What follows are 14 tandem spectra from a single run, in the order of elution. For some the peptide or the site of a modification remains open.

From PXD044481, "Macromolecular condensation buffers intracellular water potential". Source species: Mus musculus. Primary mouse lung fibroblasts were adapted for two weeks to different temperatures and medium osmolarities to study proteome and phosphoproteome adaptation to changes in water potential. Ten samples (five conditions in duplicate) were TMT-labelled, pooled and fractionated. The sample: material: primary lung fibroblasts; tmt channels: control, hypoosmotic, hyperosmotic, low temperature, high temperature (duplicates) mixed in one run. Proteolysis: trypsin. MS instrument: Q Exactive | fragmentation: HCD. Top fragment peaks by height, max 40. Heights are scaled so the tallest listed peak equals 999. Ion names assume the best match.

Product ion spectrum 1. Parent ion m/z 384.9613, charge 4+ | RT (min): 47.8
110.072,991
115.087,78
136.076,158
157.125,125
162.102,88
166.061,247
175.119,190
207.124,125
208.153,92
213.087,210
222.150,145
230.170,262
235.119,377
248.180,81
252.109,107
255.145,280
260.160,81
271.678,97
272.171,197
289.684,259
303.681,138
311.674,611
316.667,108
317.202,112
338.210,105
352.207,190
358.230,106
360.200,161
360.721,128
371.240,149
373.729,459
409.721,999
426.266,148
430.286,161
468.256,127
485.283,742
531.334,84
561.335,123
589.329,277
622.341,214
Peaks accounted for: 175.119 = y1, 272.171 = y2, 371.240 = y3, 485.283 = y4, 622.341 = y5, 311.674 = y5++, 360.200 = y6++, 222.150 = b2++, 303.681 = b3++, 352.207 = b4++, 409.721 = b5++, 255.145 = y2-NH3, 468.256 = y4-NH3, 426.266 = b2-NH3, 589.329 = b3-NH3, 207.124 = internal PH-CO, 213.087 = internal PD, 235.119 = internal PH, 252.109 = internal HN, 110.072 = imm(H), 136.076 = imm(Y), 230.170 = cleaved tag
Candidates, best first:
#1 [TMT6plex]-RGYPDPHNVPR: 99%
PTMs: a TMT 6/10/11-plex tag on the N-terminus

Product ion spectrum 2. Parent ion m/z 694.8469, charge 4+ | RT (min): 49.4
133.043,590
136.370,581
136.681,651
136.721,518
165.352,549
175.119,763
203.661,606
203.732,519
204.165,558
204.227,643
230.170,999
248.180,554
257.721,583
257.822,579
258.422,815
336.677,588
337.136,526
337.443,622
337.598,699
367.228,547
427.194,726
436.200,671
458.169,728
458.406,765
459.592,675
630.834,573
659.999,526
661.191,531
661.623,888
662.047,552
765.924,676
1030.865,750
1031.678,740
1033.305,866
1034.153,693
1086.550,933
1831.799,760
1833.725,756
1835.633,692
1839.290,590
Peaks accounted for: 175.119 = y1, 1086.550 = y10, 765.924 = y12++, 367.228 = b1, 436.200 = b6-H2O++, 133.043 = imm(C(cam)), 230.170 = cleaved tag
Candidates, best first:
#1 [TMT6plex]-HTSC[Carbamidomethyl]SSAGNDSK[TMT6plex]PVQEASNVSR: 60%

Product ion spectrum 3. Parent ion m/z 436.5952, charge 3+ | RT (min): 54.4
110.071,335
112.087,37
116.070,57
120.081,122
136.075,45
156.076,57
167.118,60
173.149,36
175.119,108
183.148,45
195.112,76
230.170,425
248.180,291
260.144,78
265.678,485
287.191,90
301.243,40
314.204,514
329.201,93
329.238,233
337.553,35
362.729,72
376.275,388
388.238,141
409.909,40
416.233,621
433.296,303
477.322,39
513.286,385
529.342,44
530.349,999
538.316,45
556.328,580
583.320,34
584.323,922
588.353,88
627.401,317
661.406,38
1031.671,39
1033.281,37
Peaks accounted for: 376.275 = y1, 433.296 = y2, 530.349 = y3, 265.678 = y3++, 627.401 = y4, 314.204 = y4++, 362.729 = y5++, 287.191 = b1, 416.233 = b2, 513.286 = b3, 584.323 = b4, 388.238 = a2, 556.328 = a4, 167.118 = internal PP-CO, 195.112 = internal PP, 230.170 = cleaved tag
Candidates, best first:
#1 [TMT6plex]-GEPAPPPGK[TMT6plex]: 99%
PTMs: a TMT 6/10/11-plex tag on the N-terminus and a TMT 6/10/11-plex tag on K9

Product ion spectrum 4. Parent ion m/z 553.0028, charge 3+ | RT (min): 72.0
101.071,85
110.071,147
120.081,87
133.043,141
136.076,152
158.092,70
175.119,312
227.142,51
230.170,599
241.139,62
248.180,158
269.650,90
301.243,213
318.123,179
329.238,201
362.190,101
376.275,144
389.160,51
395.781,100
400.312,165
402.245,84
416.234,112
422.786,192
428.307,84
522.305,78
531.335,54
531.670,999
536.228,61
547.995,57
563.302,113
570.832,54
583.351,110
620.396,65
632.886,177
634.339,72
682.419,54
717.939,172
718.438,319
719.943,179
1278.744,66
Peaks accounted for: 376.275 = y1, 395.781 = y3++, 329.238 = b1, 428.307 = b2, 301.243 = a1, 400.312 = a2, 531.670 = p-CH4SO+++, 136.076 = imm(Y), 230.170 = cleaved tag
Candidates, best first:
#1 [TMT6plex]-VVM[Oxidation]YEGK[TMT6plex]K[TMT6plex]: 95%
PTMs: a TMT 6/10/11-plex tag on the N-terminus, oxidation on M3, a TMT 6/10/11-plex tag on K7 and a TMT 6/10/11-plex tag on K8

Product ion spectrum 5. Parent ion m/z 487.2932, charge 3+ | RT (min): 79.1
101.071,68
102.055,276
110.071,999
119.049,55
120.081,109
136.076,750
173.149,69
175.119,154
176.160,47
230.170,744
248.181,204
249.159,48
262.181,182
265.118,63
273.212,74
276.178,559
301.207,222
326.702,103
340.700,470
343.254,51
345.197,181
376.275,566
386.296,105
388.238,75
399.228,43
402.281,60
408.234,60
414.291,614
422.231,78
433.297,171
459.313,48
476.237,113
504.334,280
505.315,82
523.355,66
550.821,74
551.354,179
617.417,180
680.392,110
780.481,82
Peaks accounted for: 376.275 = y1, 504.334 = y2, 617.417 = y3, 780.481 = y4, 301.207 = b1, 414.291 = b2, 551.354 = b3, 276.178 = b3++, 680.392 = b4, 340.700 = b4++, 422.231 = b5++, 273.212 = a1, 386.296 = a2, 523.355 = a3, 101.071 = imm(Q), 102.055 = imm(E), 110.071 = imm(H), 136.076 = imm(Y), 230.170 = cleaved tag
Candidates, best first:
#1 [TMT6plex]-AIHEYLQK[TMT6plex]: 99%
PTMs: a TMT 6/10/11-plex tag on the N-terminus and a TMT 6/10/11-plex tag on K8

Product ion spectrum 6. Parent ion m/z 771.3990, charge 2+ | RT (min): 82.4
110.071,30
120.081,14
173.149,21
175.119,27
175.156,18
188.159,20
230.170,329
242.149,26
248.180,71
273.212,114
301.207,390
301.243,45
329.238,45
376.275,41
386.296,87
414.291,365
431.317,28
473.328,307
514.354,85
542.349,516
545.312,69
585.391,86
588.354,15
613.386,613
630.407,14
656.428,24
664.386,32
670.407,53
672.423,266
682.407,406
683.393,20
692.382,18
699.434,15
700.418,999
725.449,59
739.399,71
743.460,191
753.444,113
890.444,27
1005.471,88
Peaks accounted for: 376.275 = y1, 473.328 = y2, 588.354 = y3, 329.238 = b1, 545.312 = b3, 692.382 = b4, 890.444 = b6-CH4SO, 1005.471 = b7-CH4SO, 301.243 = a1, 664.386 = a4, 739.399 = p-CH4SO++, 120.081 = imm(F), 230.170 = cleaved tag
Candidates, best first:
#1 [TMT6plex]-VTDFM[Oxidation]DDPK[TMT6plex]: 90%
PTMs: a TMT 6/10/11-plex tag on the N-terminus, oxidation on M5 and a TMT 6/10/11-plex tag on K9

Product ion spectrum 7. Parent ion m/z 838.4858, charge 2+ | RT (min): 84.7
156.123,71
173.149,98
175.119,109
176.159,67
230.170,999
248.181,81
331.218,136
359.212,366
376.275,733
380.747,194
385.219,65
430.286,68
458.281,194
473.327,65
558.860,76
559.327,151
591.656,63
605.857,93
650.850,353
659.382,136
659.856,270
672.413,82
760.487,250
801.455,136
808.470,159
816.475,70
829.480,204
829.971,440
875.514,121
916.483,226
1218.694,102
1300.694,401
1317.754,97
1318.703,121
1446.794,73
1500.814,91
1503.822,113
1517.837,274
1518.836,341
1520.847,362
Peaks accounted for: 376.275 = y1, 760.487 = y4, 875.514 = y5, 1218.694 = y8, 1317.754 = y9, 659.382 = y9++, 359.212 = b1, 458.281 = b2, 559.327 = b3, 672.413 = b4, 801.455 = b5, 916.483 = b6, 1300.694 = b9, 650.850 = b9++, 331.218 = a1, 430.286 = a2, 829.480 = p-H2O++, 829.971 = p-NH3++, 385.219 = internal DRL, 230.170 = cleaved tag
Candidates, best first:
#1 [TMT6plex]-EVTLEDRLDK[TMT6plex]: 99%
PTMs: a TMT 6/10/11-plex tag on the N-terminus and a TMT 6/10/11-plex tag on K10

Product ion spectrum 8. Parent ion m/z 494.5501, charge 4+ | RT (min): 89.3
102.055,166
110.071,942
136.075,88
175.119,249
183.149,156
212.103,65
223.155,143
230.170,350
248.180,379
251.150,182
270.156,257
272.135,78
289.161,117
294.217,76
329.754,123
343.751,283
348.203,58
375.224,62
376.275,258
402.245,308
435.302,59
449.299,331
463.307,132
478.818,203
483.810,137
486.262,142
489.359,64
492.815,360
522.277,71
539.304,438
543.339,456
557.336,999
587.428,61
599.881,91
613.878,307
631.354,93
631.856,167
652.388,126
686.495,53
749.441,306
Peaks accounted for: 175.119 = y1, 289.161 = y2, 402.245 = y3, 539.304 = y4, 270.156 = y4++, 652.388 = y5, 749.441 = y6, 375.224 = y6++, 587.428 = b1, 294.217 = b1++, 686.495 = b2, 343.751 = b2++, 449.299 = b4++, 492.815 = b5++, 557.336 = b6++, 613.878 = b7++, 272.135 = y2-NH3, 522.277 = y4-NH3, 483.810 = b5-H2O++, 212.103 = internal PN, 223.155 = internal IH-CO, 251.150 = internal IH, 348.203 = internal PIH, 102.055 = imm(E), 110.071 = imm(H), 230.170 = cleaved tag
Candidates, best first:
#1 [TMT6plex]-K[TMT6plex]VPNSELPIHINR: 99%
PTMs: a TMT 6/10/11-plex tag on the N-terminus and a TMT 6/10/11-plex tag on K1

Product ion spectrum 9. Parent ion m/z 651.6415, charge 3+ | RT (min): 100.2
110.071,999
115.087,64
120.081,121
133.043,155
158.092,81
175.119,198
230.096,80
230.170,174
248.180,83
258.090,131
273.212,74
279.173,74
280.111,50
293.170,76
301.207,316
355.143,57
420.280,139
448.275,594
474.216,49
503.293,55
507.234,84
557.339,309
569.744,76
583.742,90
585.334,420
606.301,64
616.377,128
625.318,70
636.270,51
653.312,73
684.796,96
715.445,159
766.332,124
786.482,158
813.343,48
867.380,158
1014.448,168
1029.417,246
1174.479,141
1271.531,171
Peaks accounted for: 175.119 = y1, 507.234 = y4, 606.301 = y5, 766.332 = y6, 867.380 = y7, 1014.448 = y8, 1174.479 = y9, 1271.531 = y10, 636.270 = y10++, 684.796 = y11++, 301.207 = b1, 448.275 = b2, 585.334 = b3, 293.170 = b3++, 158.092 = y1-NH3, 273.212 = a1, 420.280 = a2, 557.339 = a3, 230.096 = internal PC[Carbamidomethyl]-CO, 258.090 = internal PC[Carbamidomethyl], 355.143 = internal PPC[Carbamidomethyl], 110.071 = imm(H), 120.081 = imm(F), 133.043 = imm(C(cam)), 230.170 = cleaved tag
Candidates, best first:
#1 [TMT6plex]-AFHPPC[Carbamidomethyl]FTC[Carbamidomethyl]VTC[Carbamidomethyl]AR: 99%
PTMs: a TMT 6/10/11-plex tag on the N-terminus, carbamidomethylation on C6, carbamidomethylation on C9 and carbamidomethylation on C12

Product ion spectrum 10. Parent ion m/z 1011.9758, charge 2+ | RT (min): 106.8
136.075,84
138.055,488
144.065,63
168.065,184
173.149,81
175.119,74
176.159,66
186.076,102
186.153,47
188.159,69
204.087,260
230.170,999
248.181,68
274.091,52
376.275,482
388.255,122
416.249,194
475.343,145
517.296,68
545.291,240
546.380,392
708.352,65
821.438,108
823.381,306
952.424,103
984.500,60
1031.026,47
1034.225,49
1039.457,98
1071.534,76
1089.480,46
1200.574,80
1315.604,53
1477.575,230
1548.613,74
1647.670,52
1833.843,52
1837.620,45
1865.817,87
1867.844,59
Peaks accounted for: 376.275 = y1, 475.343 = y2, 546.380 = y3, 821.438 = y5, 984.500 = y6, 1071.534 = y7, 1200.574 = y8, 1315.604 = y9, 416.249 = b1, 545.291 = b2, 708.352 = b3, 823.381 = b4, 952.424 = b5, 1039.457 = b6, 1477.575 = b9, 1548.613 = b10, 1647.670 = b11, 388.255 = a1, 517.296 = a2, 136.075 = imm(Y), 230.170 = cleaved tag
Candidates, best first:
#1 [TMT6plex]-WEYDESYC[Carbamidomethyl]DAVK[TMT6plex]: 99%
PTMs: a TMT 6/10/11-plex tag on the N-terminus, carbamidomethylation on C8 and a TMT 6/10/11-plex tag on K12

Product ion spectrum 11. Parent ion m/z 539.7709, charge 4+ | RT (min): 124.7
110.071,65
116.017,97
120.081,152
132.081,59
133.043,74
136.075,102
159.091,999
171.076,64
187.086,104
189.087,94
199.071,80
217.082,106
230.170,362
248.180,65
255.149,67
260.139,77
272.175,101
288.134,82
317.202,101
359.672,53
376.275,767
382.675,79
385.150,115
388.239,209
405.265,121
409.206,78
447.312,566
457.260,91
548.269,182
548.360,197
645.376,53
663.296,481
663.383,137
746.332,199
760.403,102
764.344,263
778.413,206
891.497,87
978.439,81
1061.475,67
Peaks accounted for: 376.275 = y1, 447.312 = y2, 548.360 = y3, 663.383 = y4, 778.413 = y5, 891.497 = y6, 317.202 = b1, 388.239 = b2, 548.269 = b3, 663.296 = b4, 764.344 = b5, 978.439 = b7, 645.376 = y4-H2O, 760.403 = y5-H2O, 746.332 = b5-H2O, 1061.475 = b8-H2O, 189.087 = internal DT-CO, 199.071 = internal DT-H2O, 217.082 = internal DT, 260.139 = internal TW-CO, 288.134 = internal TW, 133.043 = imm(C(cam)), 159.091 = imm(W), 230.170 = cleaved tag
Candidates, best first:
#1 [TMT6plex]-SAC[Carbamidomethyl]DTVDTWLDDTAK[TMT6plex]: 99%
PTMs: a TMT 6/10/11-plex tag on the N-terminus, carbamidomethylation on C3 and a TMT 6/10/11-plex tag on K15

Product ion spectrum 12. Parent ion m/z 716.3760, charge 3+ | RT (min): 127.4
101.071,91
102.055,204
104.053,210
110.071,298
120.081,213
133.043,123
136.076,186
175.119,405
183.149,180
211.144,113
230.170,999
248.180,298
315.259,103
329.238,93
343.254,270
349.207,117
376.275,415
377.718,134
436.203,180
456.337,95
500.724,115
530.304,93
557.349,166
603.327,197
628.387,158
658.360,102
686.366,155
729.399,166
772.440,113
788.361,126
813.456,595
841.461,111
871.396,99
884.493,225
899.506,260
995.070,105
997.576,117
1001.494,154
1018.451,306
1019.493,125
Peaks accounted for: 175.119 = y1, 813.456 = y8, 884.493 = y9, 997.576 = y10, 329.238 = b1, 557.349 = b3, 628.387 = b4, 772.440 = b6, 1019.493 = b8, 1001.494 = b8-H2O, 101.071 = imm(Q), 104.053 = imm(M), 133.043 = imm(C(cam)), 230.170 = cleaved tag
Candidates, best first:
#1 [TMT6plex]-VLDASGC[Carbamidomethyl]SMLAPLQTGAAR: 99%
PTMs: a TMT 6/10/11-plex tag on the N-terminus and carbamidomethylation on C7

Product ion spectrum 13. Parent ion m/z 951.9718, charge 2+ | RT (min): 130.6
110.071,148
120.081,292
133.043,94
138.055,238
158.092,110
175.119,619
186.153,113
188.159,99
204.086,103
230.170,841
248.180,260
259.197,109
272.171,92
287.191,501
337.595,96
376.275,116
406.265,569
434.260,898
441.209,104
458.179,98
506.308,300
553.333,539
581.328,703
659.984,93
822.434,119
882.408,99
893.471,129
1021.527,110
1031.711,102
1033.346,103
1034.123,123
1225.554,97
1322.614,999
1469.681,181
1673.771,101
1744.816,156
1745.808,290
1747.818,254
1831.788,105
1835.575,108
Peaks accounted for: 175.119 = y1, 506.308 = y4, 882.408 = y7, 1225.554 = y11, 1322.614 = y12, 1469.681 = y13, 287.191 = b1, 434.260 = b2, 581.328 = b3, 822.434 = b6, 893.471 = b7, 1021.527 = b8, 158.092 = y1-NH3, 259.197 = a1, 406.265 = a2, 553.333 = a3, 441.209 = internal PGSAQ, 120.081 = imm(F), 133.043 = imm(C(cam)), 230.170 = cleaved tag
Candidates, best first:
#1 [TMT6plex]-GFFPGSAQSC[Carbamidomethyl]EAFLR: 99%
PTMs: a TMT 6/10/11-plex tag on the N-terminus and carbamidomethylation on C10

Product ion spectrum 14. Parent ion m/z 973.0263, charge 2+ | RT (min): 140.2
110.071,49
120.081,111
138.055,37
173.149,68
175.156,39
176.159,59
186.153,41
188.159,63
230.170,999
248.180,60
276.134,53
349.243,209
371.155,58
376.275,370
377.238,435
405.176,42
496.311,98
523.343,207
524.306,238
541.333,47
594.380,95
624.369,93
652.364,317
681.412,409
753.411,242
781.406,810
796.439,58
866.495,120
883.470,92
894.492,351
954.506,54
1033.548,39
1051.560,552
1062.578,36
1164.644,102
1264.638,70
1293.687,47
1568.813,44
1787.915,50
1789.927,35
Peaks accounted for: 376.275 = y1, 523.343 = y2, 594.380 = y3, 681.412 = y4, 796.439 = y5, 883.470 = y6, 954.506 = y7, 1051.560 = y8, 1164.644 = y9, 1293.687 = y10, 1568.813 = y12, 377.238 = b1, 524.306 = b2, 652.364 = b3, 781.406 = b4, 894.492 = b5, 1062.578 = b7, 1264.638 = b9, 1033.548 = y8-H2O, 349.243 = a1, 496.311 = a2, 624.369 = a3, 753.411 = a4, 866.495 = a5, 276.134 = internal FQ, 371.155 = internal PASD, 405.176 = internal FQE, 120.081 = imm(F), 230.170 = cleaved tag
Candidates, best first:
#1 [TMT6plex]-FFQELPASDSAFK[TMT6plex]: 99%
PTMs: a TMT 6/10/11-plex tag on the N-terminus and a TMT 6/10/11-plex tag on K13